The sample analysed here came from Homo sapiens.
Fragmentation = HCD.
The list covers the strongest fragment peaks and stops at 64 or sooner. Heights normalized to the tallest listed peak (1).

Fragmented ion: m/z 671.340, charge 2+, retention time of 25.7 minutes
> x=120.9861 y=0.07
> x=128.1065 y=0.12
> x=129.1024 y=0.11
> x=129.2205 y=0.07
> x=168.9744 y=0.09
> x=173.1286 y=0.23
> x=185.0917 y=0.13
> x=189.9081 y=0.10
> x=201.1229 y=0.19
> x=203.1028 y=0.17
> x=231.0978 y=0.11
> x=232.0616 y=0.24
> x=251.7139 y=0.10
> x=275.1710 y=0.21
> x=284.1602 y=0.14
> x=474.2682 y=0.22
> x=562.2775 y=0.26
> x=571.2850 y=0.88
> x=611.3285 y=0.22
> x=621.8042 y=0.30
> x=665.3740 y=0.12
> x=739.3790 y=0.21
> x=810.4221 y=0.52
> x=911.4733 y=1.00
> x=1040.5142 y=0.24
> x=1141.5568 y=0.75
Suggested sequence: VTTETAQHAQGAK
Conf.: 0.99
Modifications: none; Chemical formula: C55H92N18O21; Calculated monoisotopic mass: 1340.6684 Da; Explained intensity: 87%; From protein: Ferrochelatase, mitochondrial (FECH, P22830); Observed mass: 1340.665 Da; Residues the ladder does not order: A9-Q10, G11-K13
Peak labels: y1-H2O+ 129.1024, a2+ 173.1286, TT-H2O internal 185.0917, b2+ 201.1229, TT internal 203.1028, TE internal 231.0978, y3+ 275.1710, b3-H2O+ 284.1602, y5+ 474.2682, y11-H2O++ 562.2775, y11++ 571.2850, y6+ 611.3285, y12++ 621.8042, y7+ 739.3790, y8+ 810.4221, y9+ 911.4733, y10+ 1040.5142, y11+ 1141.5568